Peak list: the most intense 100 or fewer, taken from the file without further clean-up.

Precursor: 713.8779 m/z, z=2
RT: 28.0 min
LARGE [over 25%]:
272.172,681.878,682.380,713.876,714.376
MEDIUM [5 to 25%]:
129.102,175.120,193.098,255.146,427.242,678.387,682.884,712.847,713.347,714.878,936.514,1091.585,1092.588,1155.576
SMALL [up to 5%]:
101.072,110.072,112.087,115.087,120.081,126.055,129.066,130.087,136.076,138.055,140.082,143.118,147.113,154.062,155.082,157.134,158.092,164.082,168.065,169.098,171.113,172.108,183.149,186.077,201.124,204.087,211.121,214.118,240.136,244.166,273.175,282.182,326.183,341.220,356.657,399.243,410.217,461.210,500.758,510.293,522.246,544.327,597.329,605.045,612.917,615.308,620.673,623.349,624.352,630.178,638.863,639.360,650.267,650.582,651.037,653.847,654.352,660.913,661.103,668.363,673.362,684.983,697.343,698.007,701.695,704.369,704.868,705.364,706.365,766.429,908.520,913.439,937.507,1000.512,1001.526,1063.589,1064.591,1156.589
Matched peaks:
m/z 112.087: imm R-NH3
m/z 158.092: y1-NH3+
m/z 175.120: y1+
m/z 214.118: b2+
m/z 255.146: y2-NH3+
m/z 272.172: y2+
m/z 273.175: y2+ iso1
m/z 399.243: a4+
m/z 410.217: b4-NH3+
m/z 427.242: b4+
m/z 500.758: y8++
m/z 681.878: prec-CH4SO++
m/z 682.380: prec-CH4SO++ iso1
m/z 682.884: prec-CH4SO++ iso2
m/z 704.868: prec-H2O++
m/z 705.364: prec-NH3++
m/z 713.876: prec++
m/z 714.376: prec++ iso1
m/z 714.878: prec++ iso2
m/z 766.429: b7+
m/z 913.439: b8+
m/z 936.514: y8-CH4SO+
m/z 1000.512: y8+
m/z 1091.585: b10-CH4SO+
m/z 1092.588: b10-CH4SO+ iso1
m/z 1155.576: b10+
m/z 1156.589: b10+ iso1
Rank 1: VNGRPLEM[Oxidation]IEPR
Confidence: very high, 99%
Calculated mass: 1425.7398 Da | Mass error: +1.0 ppm | Intensity explained: 76% | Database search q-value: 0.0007 | Protein match: Small ribosomal subunit protein uS9 (RPS16, P62249) | Position in protein: 34-45 | Organism: Homo sapiens | Order taken from the database: V1-N2, G3-R4, P5-E7, I9-E10

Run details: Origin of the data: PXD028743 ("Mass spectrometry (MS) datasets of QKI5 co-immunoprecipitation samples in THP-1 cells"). The biological source of the sample is Homo sapiens. Recorded for this sample: strain: THP-1; material: nuclear lysate; treatment: anti-QKI5 immunoprecipitation. Digestion of the proteins employed trypsin. Precursors were fragmented using HCD; instrument: Q Exactive.